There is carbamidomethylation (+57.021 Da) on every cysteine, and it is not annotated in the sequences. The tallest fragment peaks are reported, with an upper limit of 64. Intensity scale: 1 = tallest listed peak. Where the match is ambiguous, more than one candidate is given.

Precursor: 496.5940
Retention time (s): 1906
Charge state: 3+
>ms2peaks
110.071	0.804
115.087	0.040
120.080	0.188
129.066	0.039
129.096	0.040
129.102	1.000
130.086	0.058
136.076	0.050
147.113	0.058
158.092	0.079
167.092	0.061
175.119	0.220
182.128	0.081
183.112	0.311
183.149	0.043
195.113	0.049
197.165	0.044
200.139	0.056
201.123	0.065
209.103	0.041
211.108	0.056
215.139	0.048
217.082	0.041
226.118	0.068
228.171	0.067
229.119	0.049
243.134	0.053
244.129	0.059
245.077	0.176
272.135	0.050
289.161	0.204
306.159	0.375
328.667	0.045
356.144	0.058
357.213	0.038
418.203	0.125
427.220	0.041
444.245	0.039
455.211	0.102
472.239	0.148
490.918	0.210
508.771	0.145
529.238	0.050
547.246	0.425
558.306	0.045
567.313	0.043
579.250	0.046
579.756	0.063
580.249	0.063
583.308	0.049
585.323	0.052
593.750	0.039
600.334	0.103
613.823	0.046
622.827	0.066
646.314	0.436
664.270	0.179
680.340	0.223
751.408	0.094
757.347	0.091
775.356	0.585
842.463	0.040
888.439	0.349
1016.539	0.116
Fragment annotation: 175.119 y1 +R, 289.161 y2 +N, 418.203 y3 +E, 547.246 y4 +E, 646.314 y5 +V, 775.356 y6 +E, 888.439 y7 +I, 1016.539 y8 +K, 508.771 y8^2, 558.306 y9^2 +V, 622.827 y10^2 +E, 680.340 y11^2 +D, 244.129 b2 +KD, 472.239 b4 +EV, 600.334 b5 +K, 357.213 b6^2 +I, 842.463 b7 +E, 158.092 y1-NH3, 272.135 y2-NH3, 529.238 y4-H2O, 757.347 y6-H2O, 613.823 y10-H2O^2, 226.118 b2-H2O, 356.144 b3-NH3, 455.211 b4-NH3, 583.308 b5-NH3, 444.245 a4, 490.918 parent-NH3^3, 201.123 internal EV-CO, 211.108 internal EV-H2O, 215.139 internal IE-CO, 217.082 internal DE-CO, 228.171 internal VK, 229.119 internal EV, 243.134 internal IE, 245.077 internal DE
Potential peptides:
  KDEVKIEVEENR - 99%
Modifications: none
Formula: C62H106N18O24
Precursor mass error: -1.7 ppm
Bonds covered: 11 of 11
Order not fixed by the main ion series: none

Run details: Experimental condition: organism: Brassica napus; material: rapeseed protein isolate; extract: alkaline extraction, acid precipitation, soluble at pH 7.2, ultrafiltration 3 kDa. The proteins underwent trypsin digestion. Mass spectrometer Orbitrap Exploris 480, fragmentation HCD.